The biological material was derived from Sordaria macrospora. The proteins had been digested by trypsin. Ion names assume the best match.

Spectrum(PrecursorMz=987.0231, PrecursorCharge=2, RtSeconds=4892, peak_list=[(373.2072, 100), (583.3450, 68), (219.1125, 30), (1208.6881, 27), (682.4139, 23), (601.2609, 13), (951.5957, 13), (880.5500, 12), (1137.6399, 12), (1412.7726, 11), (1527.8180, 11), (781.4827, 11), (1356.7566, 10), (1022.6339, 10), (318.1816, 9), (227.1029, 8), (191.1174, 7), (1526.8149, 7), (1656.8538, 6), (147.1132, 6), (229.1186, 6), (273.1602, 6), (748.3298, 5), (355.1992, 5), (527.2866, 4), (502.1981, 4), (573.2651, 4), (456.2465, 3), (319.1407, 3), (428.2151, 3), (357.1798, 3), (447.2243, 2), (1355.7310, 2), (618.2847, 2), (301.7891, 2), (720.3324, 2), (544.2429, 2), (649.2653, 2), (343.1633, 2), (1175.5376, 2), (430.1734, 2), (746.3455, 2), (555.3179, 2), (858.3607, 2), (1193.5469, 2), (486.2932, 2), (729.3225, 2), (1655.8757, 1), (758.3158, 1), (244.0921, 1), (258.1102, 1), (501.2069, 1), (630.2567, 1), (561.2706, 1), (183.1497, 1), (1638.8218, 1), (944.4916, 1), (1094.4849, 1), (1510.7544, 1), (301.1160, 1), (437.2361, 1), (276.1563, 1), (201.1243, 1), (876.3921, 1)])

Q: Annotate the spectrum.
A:
y1: 147.1132
y2: 276.1563
y3: 373.2072
y4: 486.2932
y5: 583.3450
y6: 682.4139
y7: 781.4827
y8: 880.5500
y9: 951.5957
y10: 1022.6339
y11: 1137.6399
y12: 1208.6881
y14: 1412.7726
y15: 1526.8149
y16: 1655.8757
b2: 219.1125
b3: 318.1816
b4: 447.2243
b5: 561.2706
b6: 618.2847
y3-H2O: 355.1992
y16-NH3: 1638.8218
b5-NH3: 544.2429
b6-NH3: 601.2609
b7-NH3: 748.3298
b12-NH3: 1175.5376
a2: 191.1174
VE-CO internal: 201.1243
PE internal: 227.1029
VE internal: 229.1186
EN internal: 244.0921
ADA internal: 258.1102
ENG internal: 301.1160
NGF internal: 319.1407
VEN internal: 343.1633
DAAV internal: 357.1798
y15 13C: 1527.8180

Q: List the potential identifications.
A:
- FAVENGFADAAVVVPIPEK - 0.99

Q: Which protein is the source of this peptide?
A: Enoyl reductase (ER) domain-containing protein (SMACR_06812, A0A8S8ZI93), residues 234 to 252.